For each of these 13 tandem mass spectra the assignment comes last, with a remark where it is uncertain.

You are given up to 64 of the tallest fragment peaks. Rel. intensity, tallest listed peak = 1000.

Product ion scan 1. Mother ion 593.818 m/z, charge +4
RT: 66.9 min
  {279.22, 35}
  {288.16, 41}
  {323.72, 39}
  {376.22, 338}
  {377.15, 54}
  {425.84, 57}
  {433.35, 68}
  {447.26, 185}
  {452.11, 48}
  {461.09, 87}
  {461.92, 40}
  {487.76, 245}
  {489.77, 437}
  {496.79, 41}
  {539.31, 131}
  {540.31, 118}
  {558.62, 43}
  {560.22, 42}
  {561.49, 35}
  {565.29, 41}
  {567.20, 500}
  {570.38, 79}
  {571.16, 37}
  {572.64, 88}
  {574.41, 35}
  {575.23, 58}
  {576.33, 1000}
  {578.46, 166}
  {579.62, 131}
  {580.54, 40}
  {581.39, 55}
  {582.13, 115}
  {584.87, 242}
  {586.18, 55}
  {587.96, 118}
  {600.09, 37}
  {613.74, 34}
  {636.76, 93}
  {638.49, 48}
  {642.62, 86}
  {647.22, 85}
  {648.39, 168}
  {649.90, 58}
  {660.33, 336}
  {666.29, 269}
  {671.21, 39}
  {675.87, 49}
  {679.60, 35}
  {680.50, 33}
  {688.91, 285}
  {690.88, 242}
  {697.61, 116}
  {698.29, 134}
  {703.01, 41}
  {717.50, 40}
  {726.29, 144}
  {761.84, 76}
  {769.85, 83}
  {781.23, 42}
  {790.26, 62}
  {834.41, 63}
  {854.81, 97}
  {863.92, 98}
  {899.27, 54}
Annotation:
  376.22 y1
  377.15 y1 isotope
  447.26 y2
  489.77 y8++
  539.31 y9++
  575.23 y3
  647.22 y11++
  648.39 b11++
  688.91 b12-H2O++
  690.88 y12++
  698.29 b12++
  726.29 y13++ or b13++
  769.85 y14++
  834.41 b6
  863.92 b16++
Best hit: (+229.16)-AVVN(+0.98)GYSASDTVGAGFAQAK(+229.16)
Confidence: 90%
Molecular formula: C99[13C]8H168N24[15N]2O34 | Intensity explained: 32%

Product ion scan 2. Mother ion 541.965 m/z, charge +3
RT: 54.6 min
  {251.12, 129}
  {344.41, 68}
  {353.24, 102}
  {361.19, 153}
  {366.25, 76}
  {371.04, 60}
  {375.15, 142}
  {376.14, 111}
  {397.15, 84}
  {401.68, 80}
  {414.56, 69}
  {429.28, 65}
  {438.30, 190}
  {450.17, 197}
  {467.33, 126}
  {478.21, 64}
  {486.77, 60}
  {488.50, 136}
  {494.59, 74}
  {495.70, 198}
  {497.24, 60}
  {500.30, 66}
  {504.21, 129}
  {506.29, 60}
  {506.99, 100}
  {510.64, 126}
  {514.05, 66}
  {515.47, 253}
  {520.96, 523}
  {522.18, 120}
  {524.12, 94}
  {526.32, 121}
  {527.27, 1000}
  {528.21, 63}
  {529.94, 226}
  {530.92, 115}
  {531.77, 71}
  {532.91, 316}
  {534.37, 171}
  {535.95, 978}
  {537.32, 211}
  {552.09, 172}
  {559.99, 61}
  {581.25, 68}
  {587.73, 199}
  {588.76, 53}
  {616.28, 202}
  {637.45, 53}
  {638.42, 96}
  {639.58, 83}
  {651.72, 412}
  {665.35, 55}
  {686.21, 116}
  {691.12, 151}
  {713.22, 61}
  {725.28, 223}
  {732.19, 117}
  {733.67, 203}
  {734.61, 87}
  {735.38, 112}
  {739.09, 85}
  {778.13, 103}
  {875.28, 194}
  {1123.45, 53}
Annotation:
  251.12 b2++
  375.15 b4++ or y3-H2O
  438.30 y9++
  450.17 y4
  467.33 b6++
  486.77 b7-H2O++
  488.50 y10++
  495.70 b7++
  520.96 y5
  535.95 parent-H2O+++
  552.09 b8++
  587.73 b9++
  616.28 b10++
  651.72 b11++
  691.12 y7
  725.28 b12++
  732.19 b4-NH3
  778.13 y8
  875.28 y9
  1123.45 y11
Best hit: (+229.16)-RDFTPSGIAGAFR
Confidence: 99%
Molecular formula: C70[13C]4H115N20[15N]O20 | Intensity explained: 45% | Peptide ends: one end was not made by the enzyme

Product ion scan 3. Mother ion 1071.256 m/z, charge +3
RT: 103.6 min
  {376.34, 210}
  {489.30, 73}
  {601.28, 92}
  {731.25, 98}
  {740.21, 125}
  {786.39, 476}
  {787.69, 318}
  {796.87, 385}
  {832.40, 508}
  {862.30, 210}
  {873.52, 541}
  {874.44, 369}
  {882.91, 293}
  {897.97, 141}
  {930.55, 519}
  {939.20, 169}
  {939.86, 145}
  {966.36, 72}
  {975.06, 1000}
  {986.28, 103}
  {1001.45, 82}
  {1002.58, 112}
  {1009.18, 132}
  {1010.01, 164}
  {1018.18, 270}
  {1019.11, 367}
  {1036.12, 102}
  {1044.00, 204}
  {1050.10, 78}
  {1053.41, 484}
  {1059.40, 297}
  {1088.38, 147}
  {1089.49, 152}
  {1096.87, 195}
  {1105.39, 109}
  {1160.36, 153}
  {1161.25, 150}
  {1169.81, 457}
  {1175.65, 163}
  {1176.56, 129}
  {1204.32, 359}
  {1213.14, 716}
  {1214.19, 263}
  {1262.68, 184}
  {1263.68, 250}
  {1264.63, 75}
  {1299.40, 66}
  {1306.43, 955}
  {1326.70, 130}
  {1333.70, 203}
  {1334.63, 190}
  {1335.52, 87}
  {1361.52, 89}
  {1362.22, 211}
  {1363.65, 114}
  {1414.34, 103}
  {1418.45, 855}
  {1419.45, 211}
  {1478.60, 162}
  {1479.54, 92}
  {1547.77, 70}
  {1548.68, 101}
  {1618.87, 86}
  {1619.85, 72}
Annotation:
  376.34 y1
  489.30 y2
  786.39 y5
  796.87 b13++
  832.40 b14++
  873.52 y6
  874.44 y6 isotope
  882.91 b15++
  930.55 b16-H2O++
  939.86 b16++
  975.06 b17++
  1001.45 y7
  1088.38 y8
  1105.39 b20++
  1169.81 b21++
  1175.65 y9
  1176.56 y9 isotope
  1204.32 b22-H2O++
  1213.14 b22++
  1262.68 y10
  1333.70 y11
  1334.63 y11 isotope
  1361.52 b25++
  1418.45 b26++
  1547.77 y13
  1618.87 y14
  1619.85 y14 isotope
Best hit: (+229.16)-N(+0.98)AQAPLSLTESHLATLASSSQSPEAIK(+229.16) selected as M+1
Confidence: 75%
Competing matches: (+229.16)-NAQ(+0.98)APLSLTESHLATLASSSQSPEAIK(+229.16) selected as M+1 (confidence 15%)

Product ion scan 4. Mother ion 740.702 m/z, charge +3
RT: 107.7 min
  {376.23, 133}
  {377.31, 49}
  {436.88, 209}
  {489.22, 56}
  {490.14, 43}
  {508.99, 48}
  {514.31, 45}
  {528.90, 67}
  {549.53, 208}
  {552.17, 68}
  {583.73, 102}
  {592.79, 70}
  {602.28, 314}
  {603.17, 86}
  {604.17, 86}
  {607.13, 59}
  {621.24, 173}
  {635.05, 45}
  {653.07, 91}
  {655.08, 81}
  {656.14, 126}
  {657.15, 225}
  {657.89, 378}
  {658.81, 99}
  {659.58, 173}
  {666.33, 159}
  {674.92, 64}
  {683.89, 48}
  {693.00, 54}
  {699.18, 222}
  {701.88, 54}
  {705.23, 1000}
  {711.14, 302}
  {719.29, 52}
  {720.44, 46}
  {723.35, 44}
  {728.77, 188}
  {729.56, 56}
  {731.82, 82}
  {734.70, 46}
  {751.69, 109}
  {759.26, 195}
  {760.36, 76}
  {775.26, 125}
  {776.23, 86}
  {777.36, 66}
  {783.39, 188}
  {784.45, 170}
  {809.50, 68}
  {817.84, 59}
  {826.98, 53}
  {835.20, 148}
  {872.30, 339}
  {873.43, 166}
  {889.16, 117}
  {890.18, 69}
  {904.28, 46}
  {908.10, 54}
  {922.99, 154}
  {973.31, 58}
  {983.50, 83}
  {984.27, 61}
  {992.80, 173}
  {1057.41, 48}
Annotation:
  549.53 b9++
  583.73 b10-H2O++
  592.79 b10++
  655.08 y6
  666.33 b11++
  759.26 b5
  760.36 b5 isotope
  783.39 b13++
  826.98 b14++
  872.30 b6
  873.43 b6 isotope
  889.16 y8
  890.18 y8 isotope
  983.50 b17-H2O++
  992.80 b17++
Best hit: (+229.16)-ETVTVLPGASFFSSDESFA
Confidence: 60%

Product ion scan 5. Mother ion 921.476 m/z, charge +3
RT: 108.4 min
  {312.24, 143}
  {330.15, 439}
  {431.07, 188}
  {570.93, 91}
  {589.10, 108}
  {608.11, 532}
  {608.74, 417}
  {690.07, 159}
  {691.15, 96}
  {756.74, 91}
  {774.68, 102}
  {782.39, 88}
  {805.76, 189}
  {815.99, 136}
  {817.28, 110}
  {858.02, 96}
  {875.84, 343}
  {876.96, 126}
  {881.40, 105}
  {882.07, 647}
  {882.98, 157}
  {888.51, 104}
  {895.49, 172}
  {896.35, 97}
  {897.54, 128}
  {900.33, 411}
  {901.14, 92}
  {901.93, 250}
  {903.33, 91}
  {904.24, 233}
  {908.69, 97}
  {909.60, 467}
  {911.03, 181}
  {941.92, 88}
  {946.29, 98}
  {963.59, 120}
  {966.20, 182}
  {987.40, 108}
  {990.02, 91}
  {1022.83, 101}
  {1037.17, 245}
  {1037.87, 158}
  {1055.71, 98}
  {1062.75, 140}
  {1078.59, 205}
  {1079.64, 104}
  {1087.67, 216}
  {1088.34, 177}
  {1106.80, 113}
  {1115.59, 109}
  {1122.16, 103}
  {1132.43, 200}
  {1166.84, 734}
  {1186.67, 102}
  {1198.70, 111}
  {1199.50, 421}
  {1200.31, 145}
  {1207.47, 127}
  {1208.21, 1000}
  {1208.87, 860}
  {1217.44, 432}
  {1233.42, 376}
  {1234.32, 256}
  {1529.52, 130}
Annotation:
  330.15 y3
  431.07 y4
  589.10 y6
  690.07 y7
  1037.17 b17++
  1078.59 b18-H2O++
  1087.67 b18++
  1132.43 b9
  1166.84 b20++
  1208.21 b21-H2O++
  1217.44 b21++
  1233.42 y11
  1234.32 y11 isotope
  1529.52 y14 or b13
Best hit: (+229.16)-LLC(+57.02)SITGGTTPAQWEDITGTTPLT
Confidence: 90%
Molecular formula: C118[13C]4H197N28[15N]O41S | Intensity explained: 33% | Peptide ends: one end was not made by the enzyme

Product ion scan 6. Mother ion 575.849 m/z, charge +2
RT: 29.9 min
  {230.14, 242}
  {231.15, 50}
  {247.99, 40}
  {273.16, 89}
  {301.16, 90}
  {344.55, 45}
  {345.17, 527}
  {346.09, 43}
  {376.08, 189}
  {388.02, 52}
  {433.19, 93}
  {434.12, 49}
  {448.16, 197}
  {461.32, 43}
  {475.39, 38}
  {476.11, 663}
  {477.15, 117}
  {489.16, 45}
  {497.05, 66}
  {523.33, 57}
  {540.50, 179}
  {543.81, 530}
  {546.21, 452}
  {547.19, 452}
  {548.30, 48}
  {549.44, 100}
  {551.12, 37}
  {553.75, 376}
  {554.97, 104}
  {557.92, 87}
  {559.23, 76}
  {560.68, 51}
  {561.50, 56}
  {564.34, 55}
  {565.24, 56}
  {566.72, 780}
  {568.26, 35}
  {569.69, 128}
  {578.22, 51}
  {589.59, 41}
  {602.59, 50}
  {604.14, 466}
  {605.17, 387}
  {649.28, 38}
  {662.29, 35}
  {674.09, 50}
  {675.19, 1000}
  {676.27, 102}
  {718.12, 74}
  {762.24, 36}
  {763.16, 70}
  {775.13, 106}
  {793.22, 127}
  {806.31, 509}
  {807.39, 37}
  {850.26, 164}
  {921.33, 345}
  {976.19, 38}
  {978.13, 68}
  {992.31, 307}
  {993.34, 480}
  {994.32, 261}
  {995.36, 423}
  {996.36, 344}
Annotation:
  273.16 a1
  301.16 b1
  376.08 y1
  388.02 b2
  433.19 y2
  461.32 a3
  489.16 b3
  546.21 y3
  604.14 b4
  762.24 y5
Best hit: (+229.16)-ASTDLGK(+229.16) selected as M+1
Confidence: 55%

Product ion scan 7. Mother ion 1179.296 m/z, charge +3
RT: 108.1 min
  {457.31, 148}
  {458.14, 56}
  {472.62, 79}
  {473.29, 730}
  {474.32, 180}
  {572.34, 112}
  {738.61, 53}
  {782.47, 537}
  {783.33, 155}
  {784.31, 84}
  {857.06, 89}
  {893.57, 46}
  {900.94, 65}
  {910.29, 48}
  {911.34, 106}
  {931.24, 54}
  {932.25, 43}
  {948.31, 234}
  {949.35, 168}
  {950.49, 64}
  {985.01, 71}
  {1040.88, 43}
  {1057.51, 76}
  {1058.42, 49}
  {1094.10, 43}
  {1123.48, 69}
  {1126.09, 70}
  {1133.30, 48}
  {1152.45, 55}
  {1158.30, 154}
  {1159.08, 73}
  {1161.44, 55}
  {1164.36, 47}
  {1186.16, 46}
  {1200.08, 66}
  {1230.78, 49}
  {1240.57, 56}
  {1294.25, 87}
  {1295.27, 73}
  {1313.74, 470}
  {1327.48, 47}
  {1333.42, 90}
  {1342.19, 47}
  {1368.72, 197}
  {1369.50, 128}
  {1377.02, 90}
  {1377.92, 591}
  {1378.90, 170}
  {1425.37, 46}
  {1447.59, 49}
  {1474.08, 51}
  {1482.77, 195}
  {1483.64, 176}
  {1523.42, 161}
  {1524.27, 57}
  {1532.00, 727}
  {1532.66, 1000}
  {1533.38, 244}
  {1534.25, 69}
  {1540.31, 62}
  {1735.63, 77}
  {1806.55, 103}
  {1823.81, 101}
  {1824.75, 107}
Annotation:
  457.31 b2
  458.14 b2 isotope
  473.29 y2
  474.32 y2 isotope
  572.34 y3
  782.47 y5
  783.33 y5 isotope
  857.06 y13++
  893.57 y6-NH3
  900.94 y14++
  1057.51 y7
  1058.42 y7 isotope
  1240.57 b22++
  1313.74 b23++
  1342.19 y23-H2O++
  1368.72 b24-H2O++
  1377.92 b24++
  1482.77 b26++ or y26-H2O++
  1523.42 b27-H2O++
  1532.66 b27++
  1540.31 y27++
  1823.81 b16
  1824.75 b16 isotope
Best hit: (+229.16)-VQPPSPLPSSIDSN(+0.98)SSPEEATQFQPIVPK(+229.16)
Confidence: 45%
Competing matches: (+229.16)-VQPPSPLPSSIDSNSSPEEATQFQPIVPK(+229.16) selected as M+1 (confidence 40%)
The extra dalton could be deamidation or an isotope peak.

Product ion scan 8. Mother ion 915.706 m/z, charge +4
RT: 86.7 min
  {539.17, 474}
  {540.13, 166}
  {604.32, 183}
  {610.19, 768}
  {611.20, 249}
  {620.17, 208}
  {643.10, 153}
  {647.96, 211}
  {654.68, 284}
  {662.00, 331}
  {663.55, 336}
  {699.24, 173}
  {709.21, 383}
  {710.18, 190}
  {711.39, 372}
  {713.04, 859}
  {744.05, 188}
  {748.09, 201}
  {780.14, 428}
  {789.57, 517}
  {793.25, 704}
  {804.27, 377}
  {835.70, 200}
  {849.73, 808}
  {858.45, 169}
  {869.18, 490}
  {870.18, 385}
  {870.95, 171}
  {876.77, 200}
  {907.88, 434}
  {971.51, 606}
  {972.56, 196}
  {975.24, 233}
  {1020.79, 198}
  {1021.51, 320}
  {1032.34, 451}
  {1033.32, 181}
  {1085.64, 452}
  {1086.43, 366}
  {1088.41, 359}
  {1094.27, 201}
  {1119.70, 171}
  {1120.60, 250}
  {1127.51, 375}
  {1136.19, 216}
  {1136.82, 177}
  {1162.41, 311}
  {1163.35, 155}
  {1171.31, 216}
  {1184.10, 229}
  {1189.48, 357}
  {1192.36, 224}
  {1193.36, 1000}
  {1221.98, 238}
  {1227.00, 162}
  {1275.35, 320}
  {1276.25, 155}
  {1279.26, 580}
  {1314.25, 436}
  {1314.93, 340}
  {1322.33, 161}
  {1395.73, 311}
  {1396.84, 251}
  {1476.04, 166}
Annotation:
  539.17 y5
  540.13 y5 isotope
  604.32 b8++
  610.19 y6
  611.20 y6 isotope
  620.17 b3
  709.21 y7
  710.18 y7 isotope
  869.18 y8
  971.51 b12++
  1020.79 b13++
  1032.34 y9
  1033.32 y9 isotope
  1085.64 b14++
  1094.27 b7
  1119.70 y18++
  1136.19 b15++
  1162.41 b27+++
  1192.36 b16++
  1227.00 y20++
  1275.35 y12
  1276.25 y12 isotope
  1314.25 b19++
  1322.33 b9
  1395.73 b20++
  1476.04 b21++
Best hit: (+229.16)-FDQQC(+57.02)GELDVYK(+229.16)VETIGDAYC(+57.02)VAGGLHR selected as M+1
Confidence: 99%
Molecular formula: C154[13C]8H250N40[15N]2O50S2 | Intensity explained: 37%

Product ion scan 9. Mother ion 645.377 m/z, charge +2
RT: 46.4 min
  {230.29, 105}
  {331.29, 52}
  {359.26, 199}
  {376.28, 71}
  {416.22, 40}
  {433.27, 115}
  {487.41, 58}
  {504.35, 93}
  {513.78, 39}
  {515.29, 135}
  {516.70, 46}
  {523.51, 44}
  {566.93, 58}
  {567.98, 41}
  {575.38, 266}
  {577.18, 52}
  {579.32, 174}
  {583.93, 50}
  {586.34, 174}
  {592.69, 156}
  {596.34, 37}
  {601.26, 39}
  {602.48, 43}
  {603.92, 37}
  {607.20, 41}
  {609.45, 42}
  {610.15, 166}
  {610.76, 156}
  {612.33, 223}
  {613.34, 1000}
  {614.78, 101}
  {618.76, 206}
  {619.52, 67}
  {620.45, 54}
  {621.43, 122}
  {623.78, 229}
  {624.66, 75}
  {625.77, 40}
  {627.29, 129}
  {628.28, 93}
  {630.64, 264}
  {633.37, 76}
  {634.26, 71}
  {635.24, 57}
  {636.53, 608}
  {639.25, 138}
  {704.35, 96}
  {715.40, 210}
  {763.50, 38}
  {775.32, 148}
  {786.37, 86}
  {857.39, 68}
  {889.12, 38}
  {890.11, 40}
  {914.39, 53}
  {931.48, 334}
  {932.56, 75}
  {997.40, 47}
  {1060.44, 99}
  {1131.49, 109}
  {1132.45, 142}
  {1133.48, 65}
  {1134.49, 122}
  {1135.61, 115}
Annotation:
  331.29 a1
  359.26 b1
  376.28 y1
  433.27 y2
  504.35 y3
  515.29 b3
  575.38 y4
  586.34 b4
  636.53 parent-H2O++
  704.35 y5
  715.40 b5
  775.32 y6
  786.37 b6
  857.39 b7
  914.39 b8
  931.48 y8
  932.56 y8 isotope
Best hit: (+229.16)-Q(+0.98)GVAEAAGK(+229.16)
Confidence: 99%
Molecular formula: C50[13C]8H98N12[15N]2O18 | Intensity explained: 35%

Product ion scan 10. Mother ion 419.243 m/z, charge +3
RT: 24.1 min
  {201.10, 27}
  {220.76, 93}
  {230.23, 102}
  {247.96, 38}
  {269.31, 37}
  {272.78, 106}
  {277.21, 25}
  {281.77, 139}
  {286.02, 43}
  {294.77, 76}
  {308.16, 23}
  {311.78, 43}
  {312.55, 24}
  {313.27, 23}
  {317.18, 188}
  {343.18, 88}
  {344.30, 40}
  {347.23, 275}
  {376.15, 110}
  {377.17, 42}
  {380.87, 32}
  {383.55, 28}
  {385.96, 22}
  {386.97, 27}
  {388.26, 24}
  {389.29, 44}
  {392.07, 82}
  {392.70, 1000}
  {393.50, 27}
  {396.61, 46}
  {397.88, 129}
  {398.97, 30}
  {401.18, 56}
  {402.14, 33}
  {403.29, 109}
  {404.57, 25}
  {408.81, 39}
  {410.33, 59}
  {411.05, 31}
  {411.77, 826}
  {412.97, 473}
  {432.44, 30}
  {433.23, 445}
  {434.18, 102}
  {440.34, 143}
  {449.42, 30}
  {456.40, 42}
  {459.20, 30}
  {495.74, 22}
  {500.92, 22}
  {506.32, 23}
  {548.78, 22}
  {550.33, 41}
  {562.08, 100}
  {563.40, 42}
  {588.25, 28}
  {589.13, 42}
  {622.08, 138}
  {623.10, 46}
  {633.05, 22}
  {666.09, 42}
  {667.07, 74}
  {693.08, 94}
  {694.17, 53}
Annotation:
  281.77 y3++
  317.18 y4++
  347.23 b4++
  376.15 y1
  411.77 b5++
  433.23 y2
  434.18 y2 isotope
  440.34 b6++
  562.08 y3
  622.08 b3
  623.10 b3 isotope
  693.08 b4
  694.17 b4 isotope
Best hit: (+229.16)-YTQAEGK(+229.16) selected as M+1
Confidence: 99%
Molecular formula: C50[13C]8H93N11[15N]2O17 | Intensity explained: 42%

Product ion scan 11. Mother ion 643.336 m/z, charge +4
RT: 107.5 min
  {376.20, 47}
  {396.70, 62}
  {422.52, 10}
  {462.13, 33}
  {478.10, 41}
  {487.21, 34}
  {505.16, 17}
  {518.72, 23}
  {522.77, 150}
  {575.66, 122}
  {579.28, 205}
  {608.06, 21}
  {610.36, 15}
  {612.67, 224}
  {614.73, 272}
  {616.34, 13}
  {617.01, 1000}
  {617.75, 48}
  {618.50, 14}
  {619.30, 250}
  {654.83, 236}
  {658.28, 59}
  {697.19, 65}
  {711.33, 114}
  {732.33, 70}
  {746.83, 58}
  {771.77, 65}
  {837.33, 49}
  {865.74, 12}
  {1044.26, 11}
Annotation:
  376.20 y1
  522.77 b8++
  579.28 b9++
  614.73 b10++
  658.28 b11++
  771.77 b13++
  837.33 b14++
Best hit: (+229.16)-VPSTETEALASNLMGM(+57.02)FEK(+229.16)
Confidence: 30%
Competing matches: (+229.16)-VPSTETEALASNLM(+57.02)GMFEK(+229.16) (confidence 10%)
Same sequence; the site is what is uncertain.

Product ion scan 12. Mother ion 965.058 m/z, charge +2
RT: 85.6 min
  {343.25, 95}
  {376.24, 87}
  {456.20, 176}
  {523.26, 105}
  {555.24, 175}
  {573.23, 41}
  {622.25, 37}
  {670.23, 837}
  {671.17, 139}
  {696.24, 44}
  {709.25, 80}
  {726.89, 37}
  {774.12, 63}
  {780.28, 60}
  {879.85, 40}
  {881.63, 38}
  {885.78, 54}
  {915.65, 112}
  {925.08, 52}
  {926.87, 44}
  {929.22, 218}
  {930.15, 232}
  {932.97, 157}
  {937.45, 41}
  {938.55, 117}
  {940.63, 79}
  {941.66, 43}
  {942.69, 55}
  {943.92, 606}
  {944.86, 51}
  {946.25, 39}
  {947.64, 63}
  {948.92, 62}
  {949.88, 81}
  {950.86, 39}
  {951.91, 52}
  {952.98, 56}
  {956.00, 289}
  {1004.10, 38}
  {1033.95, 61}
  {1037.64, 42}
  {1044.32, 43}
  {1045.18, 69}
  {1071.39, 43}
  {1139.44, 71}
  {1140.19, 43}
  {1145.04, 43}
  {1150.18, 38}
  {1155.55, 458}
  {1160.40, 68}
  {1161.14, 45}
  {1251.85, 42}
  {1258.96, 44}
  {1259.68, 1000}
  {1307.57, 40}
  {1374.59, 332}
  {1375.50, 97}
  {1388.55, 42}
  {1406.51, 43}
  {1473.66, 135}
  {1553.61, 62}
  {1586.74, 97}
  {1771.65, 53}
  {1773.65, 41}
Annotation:
  343.25 b1
  376.24 y1
  456.20 b2
  523.26 y2
  555.24 b3
  622.25 y3
  670.23 b4
  671.17 b4 isotope
  709.25 y4
  780.28 y5
  956.00 parent-H2O++
  1044.32 y7
  1155.55 y8-NH3
  1259.68 y9
  1307.57 b10
  1374.59 y10
  1375.50 y10 isotope
  1388.55 b11-H2O
  1406.51 b11
  1473.66 y11
  1553.61 b12
  1586.74 y12
Best hit: (+229.16)-ILVN(+0.98)SQYTASVFK(+229.16)
Confidence: 99%
Molecular formula: C84[13C]8H147N17[15N]2O25 | Intensity explained: 58%

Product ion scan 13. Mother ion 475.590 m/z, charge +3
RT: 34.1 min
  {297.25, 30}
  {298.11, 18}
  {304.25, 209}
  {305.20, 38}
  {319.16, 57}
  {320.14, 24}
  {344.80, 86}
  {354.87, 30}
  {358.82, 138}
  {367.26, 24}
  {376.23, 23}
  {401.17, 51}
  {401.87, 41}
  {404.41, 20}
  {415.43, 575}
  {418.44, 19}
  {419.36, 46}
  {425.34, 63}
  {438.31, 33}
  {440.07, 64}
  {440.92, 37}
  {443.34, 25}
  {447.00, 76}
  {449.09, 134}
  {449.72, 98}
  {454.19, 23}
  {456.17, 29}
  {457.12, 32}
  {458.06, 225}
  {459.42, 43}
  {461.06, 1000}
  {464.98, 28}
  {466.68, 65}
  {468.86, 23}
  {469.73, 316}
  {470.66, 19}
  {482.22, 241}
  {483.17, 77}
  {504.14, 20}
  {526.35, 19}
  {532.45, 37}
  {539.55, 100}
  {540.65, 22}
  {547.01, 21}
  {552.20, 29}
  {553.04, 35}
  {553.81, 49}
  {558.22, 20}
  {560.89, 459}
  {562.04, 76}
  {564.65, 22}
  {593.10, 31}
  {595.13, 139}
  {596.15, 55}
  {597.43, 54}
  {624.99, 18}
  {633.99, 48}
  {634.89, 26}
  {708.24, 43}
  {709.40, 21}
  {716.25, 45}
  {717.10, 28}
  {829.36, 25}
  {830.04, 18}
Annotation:
  319.16 y3
  358.82 b4++
  367.26 b1
  415.43 b5++
  482.22 y4
  483.17 y4 isotope
  595.13 y5
  596.15 y5 isotope
  716.25 b4
  829.36 b5
Best hit: (+229.16)-HEGYLLYSGR selected as M+1
Confidence: 98%
Molecular formula: C62[13C]4H99N16[15N]O18 | Intensity explained: 25%

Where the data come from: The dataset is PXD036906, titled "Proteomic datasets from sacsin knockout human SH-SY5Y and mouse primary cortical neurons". The sample is from Mus musculus. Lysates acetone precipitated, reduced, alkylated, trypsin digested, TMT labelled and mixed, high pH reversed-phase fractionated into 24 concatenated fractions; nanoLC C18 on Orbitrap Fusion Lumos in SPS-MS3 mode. Peptides were produced with trypsin as the protease. Fragmentation by CID. Low-resolution MS/MS; allow 0.5 m/z on fragment masses.